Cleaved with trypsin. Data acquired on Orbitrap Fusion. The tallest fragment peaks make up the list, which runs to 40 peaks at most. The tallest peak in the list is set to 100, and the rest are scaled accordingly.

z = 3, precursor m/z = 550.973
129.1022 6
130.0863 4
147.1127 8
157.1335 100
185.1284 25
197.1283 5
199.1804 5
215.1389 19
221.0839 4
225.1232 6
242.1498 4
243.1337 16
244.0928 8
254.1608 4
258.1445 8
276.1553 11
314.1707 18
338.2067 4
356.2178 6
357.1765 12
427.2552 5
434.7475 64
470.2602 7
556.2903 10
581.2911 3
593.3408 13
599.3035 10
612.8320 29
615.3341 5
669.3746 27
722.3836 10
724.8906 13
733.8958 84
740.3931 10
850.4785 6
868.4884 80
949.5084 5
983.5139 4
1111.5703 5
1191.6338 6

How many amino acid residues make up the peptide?
Length: 14 residues.

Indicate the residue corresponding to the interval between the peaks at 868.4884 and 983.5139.
The separation is 115.0255, consistent with aspartate (D) at residue mass 115.0269.

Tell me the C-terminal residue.
K (lysine).

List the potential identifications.
AIELLQDPRPLEEK [0.99]

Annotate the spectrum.
a2 157.1335, y12++ 733.8958, y7 868.4884, y7++ 434.7475, y10++ 612.8320, y11++ 669.3746, b2 185.1284, internal-IE-CO 215.1389, b3 314.1707, internal-IE 243.1337, internal-PRPLE 593.3408, y12-H2O++ 724.8906, internal-LQD 357.1765, y2 276.1553, internal-PRPLEE 722.3836, y9++ 556.2903, y2-H2O 258.1445, internal-QD 244.0928, y1 147.1127, internal-LLQD 470.2602, internal-IE-H2O 225.1232, internal-IEL 356.2178, y7-H2O 850.4785, y1-H2O 129.1022, y5 615.3341, b4 427.2552, y9 1111.5703, internal-PR 254.1608, internal-LQ 242.1498, y8 983.5139, internal-IEL-H2O 338.2067, y1-NH3 130.0863

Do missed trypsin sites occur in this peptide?
No missed cleavages.

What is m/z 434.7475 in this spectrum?
Peak at m/z 434.7475, assigned y7++: the last 7 residues (PRPLEEK), charge 2+.

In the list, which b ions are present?
b2, b3 and b4.